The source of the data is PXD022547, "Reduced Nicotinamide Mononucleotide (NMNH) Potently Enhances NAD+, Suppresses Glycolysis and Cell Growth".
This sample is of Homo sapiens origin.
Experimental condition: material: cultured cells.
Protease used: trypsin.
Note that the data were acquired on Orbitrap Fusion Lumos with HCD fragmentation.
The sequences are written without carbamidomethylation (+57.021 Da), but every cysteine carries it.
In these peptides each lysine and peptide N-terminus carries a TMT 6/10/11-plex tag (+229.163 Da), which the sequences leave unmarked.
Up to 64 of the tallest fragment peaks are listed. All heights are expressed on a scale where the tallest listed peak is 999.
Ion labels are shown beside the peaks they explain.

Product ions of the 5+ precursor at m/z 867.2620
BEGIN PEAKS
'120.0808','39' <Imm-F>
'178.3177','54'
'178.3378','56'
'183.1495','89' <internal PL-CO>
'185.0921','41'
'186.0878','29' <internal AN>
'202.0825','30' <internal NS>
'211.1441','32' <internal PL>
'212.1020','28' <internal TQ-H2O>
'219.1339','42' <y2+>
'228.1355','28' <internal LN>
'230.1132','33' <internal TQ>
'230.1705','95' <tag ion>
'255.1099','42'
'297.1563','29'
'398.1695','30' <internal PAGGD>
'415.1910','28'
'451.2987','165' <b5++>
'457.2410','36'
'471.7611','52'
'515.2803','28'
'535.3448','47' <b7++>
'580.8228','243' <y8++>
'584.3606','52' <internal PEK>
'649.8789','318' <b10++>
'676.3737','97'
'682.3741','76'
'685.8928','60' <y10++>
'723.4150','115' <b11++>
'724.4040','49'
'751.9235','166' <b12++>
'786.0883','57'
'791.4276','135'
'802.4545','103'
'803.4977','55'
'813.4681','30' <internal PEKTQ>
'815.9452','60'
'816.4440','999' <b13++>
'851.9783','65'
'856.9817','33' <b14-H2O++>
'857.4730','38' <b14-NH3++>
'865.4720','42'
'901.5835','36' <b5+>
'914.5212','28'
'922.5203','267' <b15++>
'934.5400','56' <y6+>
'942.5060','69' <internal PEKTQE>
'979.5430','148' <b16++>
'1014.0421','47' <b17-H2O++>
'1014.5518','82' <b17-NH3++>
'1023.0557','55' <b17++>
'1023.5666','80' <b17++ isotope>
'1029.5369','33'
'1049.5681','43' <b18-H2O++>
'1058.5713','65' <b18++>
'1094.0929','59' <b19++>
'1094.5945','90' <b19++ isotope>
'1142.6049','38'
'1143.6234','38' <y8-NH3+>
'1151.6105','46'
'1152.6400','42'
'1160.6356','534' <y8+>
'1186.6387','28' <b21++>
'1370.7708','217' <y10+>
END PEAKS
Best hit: VGGTKPAGGDFGEVLNSAANASATTTEPLPEKTQESL
Posterior probability: 0.90
Monoisotopic mass: 4331.2741 Da | Mass error: -0.1 ppm | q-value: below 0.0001 | Measured neutral mass: 4331.274 Da | Stretches of unproven order: V1-K5, P6-A7, G8-D10, V14-L15, N20-A21, S22-E27, P28-L29, P30-E31, K32-E35, S36-L37